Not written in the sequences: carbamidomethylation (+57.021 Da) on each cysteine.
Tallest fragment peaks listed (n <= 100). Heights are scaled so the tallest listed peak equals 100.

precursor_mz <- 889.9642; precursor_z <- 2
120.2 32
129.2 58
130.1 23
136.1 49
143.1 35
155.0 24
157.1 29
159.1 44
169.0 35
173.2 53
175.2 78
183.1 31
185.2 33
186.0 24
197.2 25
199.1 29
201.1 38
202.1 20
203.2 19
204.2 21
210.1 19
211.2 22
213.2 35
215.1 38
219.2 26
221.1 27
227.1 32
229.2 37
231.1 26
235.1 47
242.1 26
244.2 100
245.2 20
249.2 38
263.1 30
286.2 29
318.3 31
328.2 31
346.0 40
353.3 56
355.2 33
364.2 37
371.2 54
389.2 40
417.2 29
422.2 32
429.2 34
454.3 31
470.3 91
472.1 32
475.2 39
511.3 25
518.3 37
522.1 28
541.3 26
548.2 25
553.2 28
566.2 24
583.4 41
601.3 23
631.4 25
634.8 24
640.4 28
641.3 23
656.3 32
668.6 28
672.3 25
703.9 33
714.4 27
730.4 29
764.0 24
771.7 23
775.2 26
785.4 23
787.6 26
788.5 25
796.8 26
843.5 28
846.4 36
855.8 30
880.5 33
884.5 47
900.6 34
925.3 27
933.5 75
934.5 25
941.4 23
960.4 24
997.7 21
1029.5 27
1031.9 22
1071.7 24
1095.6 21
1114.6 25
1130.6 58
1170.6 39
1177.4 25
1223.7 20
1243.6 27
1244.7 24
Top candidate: ESATFLTELFGLPEPK
ID confidence: 99%
Error: +0.0 ppm
Backbone bonds with an ion: 10 of 15
Order not shown by the fragments: E1-T4, P13-E14, P15-K16
Annotation:
- F immonium, 120.2
- b2-H2O, 199.1
- y2, 244.2
- b4-H2O, 371.2
- b4, 389.2
- y4, 470.3
- y5, 583.4
- b6-H2O, 631.4
- y6, 640.4
- y7, 787.6
- y8, 900.6
- y9, 1029.5
- y10, 1130.6
- y11, 1243.6
- y11 M+1, 1244.7

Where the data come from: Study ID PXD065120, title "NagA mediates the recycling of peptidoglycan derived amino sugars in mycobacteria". The sample originates from Mycolicibacterium smegmatis. Sample conditions: material: whole cells; medium: Middlebrook 7H9; time: mid-exponential phase (OD600 0.8); genotype: wild type. Enzymatic digestion was performed using trypsin. The measurements were made on Orbitrap Fusion. The fragment scans are low resolution (about ±0.5 m/z).